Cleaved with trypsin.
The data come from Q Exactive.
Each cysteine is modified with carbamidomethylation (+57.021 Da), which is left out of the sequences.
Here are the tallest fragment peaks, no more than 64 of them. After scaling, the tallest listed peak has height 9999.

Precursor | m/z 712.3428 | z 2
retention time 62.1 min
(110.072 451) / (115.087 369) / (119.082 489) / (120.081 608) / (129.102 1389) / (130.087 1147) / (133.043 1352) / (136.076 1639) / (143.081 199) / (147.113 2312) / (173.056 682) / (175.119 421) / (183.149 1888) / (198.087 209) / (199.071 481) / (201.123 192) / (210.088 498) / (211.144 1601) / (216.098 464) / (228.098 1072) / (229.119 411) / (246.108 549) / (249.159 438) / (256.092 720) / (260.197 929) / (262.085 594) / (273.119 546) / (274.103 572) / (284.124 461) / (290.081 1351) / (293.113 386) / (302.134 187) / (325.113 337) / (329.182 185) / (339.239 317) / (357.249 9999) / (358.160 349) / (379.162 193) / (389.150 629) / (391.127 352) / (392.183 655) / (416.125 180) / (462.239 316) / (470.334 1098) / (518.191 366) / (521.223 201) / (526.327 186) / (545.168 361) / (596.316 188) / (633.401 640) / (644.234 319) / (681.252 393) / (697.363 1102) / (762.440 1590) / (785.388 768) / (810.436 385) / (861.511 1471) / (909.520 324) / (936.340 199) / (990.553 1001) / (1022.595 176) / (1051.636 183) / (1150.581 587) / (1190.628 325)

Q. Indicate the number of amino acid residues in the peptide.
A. It has 12 residues.

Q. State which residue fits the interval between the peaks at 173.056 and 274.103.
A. Observed 101.047, residue mass 101.048, matched to threonine (T).

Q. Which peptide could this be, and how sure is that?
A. {"DGTCEVEYIPIK": "very high, 99%"}

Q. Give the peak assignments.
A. [(129.10, "y1-H2O+"), (130.09, "y1-NH3+"), (133.04, "imm C(cam)"), (136.08, "imm Y"), (147.11, "y1+"), (173.06, "b2+"), (183.15, "IP-CO internal"), (201.12, "EV-CO internal"), (211.14, "IP internal"), (229.12, "EV internal"), (246.11, "a3+"), (256.09, "b3-H2O+"), (260.20, "y2+"), (262.09, "TC internal"), (274.10, "b3+"), (290.08, "CE internal"), (293.11, "EY internal"), (339.24, "y3-H2O+"), (357.25, "y3+"), (358.16, "EVE internal"), (389.15, "CEV internal"), (391.13, "TCE internal"), (392.18, "VEY internal"), (416.13, "b4-H2O+"), (470.33, "y4+"), (518.19, "CEVE internal"), (521.22, "EVEY internal"), (545.17, "b5-H2O+"), (633.40, "y5+"), (644.23, "b6-H2O+"), (762.44, "y6+"), (861.51, "y7+"), (936.34, "b8-H2O+"), (990.55, "y8+"), (1150.58, "y9+")]

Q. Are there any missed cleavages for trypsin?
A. Zero.

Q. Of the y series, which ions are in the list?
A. y1, y2, y3, y4, y5, y6, y7, y8 and y9.

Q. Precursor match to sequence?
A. The mass error is +0.7 ppm, as the calculated m/z is 712.3423.